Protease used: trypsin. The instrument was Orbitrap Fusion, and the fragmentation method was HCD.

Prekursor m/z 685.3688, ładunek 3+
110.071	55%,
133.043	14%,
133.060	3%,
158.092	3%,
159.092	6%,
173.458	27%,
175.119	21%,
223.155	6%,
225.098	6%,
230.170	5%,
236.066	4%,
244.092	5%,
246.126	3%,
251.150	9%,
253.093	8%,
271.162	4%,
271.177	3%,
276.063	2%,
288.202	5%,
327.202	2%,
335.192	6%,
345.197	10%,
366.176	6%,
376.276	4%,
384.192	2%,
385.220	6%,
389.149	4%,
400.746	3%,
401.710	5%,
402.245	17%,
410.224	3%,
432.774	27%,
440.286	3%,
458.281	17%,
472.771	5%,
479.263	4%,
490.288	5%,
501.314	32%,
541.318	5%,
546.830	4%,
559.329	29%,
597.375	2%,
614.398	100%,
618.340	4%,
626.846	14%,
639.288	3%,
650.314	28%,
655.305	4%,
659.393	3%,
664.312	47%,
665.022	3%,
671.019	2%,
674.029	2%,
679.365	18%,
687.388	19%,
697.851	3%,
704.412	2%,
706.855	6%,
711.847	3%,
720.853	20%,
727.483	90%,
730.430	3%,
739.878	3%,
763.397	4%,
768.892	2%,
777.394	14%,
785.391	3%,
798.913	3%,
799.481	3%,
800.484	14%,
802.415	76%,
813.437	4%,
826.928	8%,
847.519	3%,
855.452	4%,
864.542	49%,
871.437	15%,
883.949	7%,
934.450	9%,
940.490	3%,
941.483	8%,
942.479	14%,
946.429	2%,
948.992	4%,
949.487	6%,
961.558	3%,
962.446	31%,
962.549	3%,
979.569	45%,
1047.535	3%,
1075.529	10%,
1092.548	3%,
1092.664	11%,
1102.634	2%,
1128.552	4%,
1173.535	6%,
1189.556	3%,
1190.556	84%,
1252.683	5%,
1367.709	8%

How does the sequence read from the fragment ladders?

A precursor at m/z 685.3688 with charge 3+ means a neutral mass of 2053.085 Da.

y ladder, starting at 19.018 for water plus a proton, read from the C-terminus:
y1 175.119: +156.101 = R
y2 288.202: +113.083 = L/I
y3 402.245: +114.043 = N
y4 501.314: +99.069 = V
y5 614.398: +113.084 = L/I
y6 727.483: +113.085 = L/I
y7 864.542: +137.059 = H
y8 979.569: +115.027 = D
y10 1252.683: +273.114 = a gap (could be C(+57.02) + L/I, or S + W, in either order)
y11 1367.709: +115.026 = D
From the end of the y ladder to the whole peptide (MH+): 686.38 = residues not identified by this step

Reading from the N-terminal end, the b series starts at a proton (1.007):
b1 345.197: +344.190 = D with the terminal +229.16
b2 458.281: +113.084 = L/I
b3 559.329: +101.048 = T
b4 687.388: +128.059 = Q
b5 802.415: +115.027 = D
b6 962.446: +160.031 = C(+57.02)
b7 1075.529: +113.083 = L/I
b8 1190.556: +115.027 = D

(tmt)-DLTQDC(cam)LDHLLVNLR is the matched peptide, and its calculated mass is 2053.083 Da. Note that the steps do not separate L from I.

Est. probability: 99%
Annotation: 110.071 (immonium H), 133.043 (immonium C(cam)), 158.092 (y1-NH3), 175.119 (y1), 223.155 (HL-CO internal), 225.098 (DH-CO internal), 230.170 (whole tag), 244.092 (QD internal), 251.150 (HL internal), 253.093 (DH internal), 271.177 (y2-NH3), 276.063 (DC(cam) internal), 288.202 (y2), 327.202 (LVN internal), 345.197 (b1), 366.176 (LDH internal), 385.220 (y3-NH3), 389.149 (DC(cam)L internal), 402.245 (y3), 432.774 (y7++), 440.286 (LLVN internal), 458.281 (b2), 479.263 (LDHL internal), 490.288 (y8++), 501.314 (y4), 541.318 (b3-H2O), 546.830 (y9++), 559.329 (b3), 597.375 (y5-NH3), 614.398 (y5), 626.846 (y10++), 655.305 (b9-H2O++), 659.393 (a4), 664.312 (b9++), 679.365 (precursor-H2O+++), 687.388 (b4), 711.847 (b10-H2O++), 720.853 (b10++), 727.483 (y6), 739.878 (y12-NH3++), 777.394 (b11++), 785.391 (b5-NH3), 798.913 (y13++), 802.415 (b5), 826.928 (b12++), 847.519 (y7-NH3), 855.452 (y14++), 864.542 (y7), 883.949 (b13++), 934.450 (a6), 940.490 (b14++), 961.558 (y8-H2O), 962.446 (b6), 962.549 (y8-NH3), 979.569 (y8), 1047.535 (a7), 1075.529 (b7), 1173.535 (b8-NH3), 1190.556 (b8), 1252.683 (y10), 1367.709 (y11)